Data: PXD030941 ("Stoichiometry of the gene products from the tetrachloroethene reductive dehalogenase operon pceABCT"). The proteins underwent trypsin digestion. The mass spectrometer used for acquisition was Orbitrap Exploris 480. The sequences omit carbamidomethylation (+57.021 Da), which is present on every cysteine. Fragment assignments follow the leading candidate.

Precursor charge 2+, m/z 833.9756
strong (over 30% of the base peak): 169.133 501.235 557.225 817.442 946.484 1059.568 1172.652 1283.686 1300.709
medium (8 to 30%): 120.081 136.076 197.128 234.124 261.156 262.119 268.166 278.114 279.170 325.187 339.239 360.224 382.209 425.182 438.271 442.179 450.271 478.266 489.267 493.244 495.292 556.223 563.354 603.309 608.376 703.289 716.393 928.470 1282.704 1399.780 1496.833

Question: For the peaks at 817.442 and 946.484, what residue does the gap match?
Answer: The step is 129.042; glutamate (E) has residue mass 129.043 and matches it.

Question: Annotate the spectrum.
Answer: {"y3": 261.156, "y4": 360.224, "y5": 489.267, "y6": 603.309, "y7": 716.393, "y8": 817.442, "y9": 946.484, "y10": 1059.568, "y11": 1172.652, "y12": 1300.709, "y13": 1399.780, "y14": 1496.833, "b3": 268.166, "b5": 495.292, "b6": 608.376, "y9-H2O": 928.470, "y12-H2O": 1282.704, "y12-NH3": 1283.686, "b5-NH3": 478.266, "int PV-CO": 169.133, "int PV": 197.128, "int PVQ": 325.187, "int GPVQ": 382.209, "int PVQL": 438.271}

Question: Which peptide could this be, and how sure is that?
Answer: {"LGPVQLLETLNEVGGK": "99%"}

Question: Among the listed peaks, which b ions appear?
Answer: b3, b5 and b6.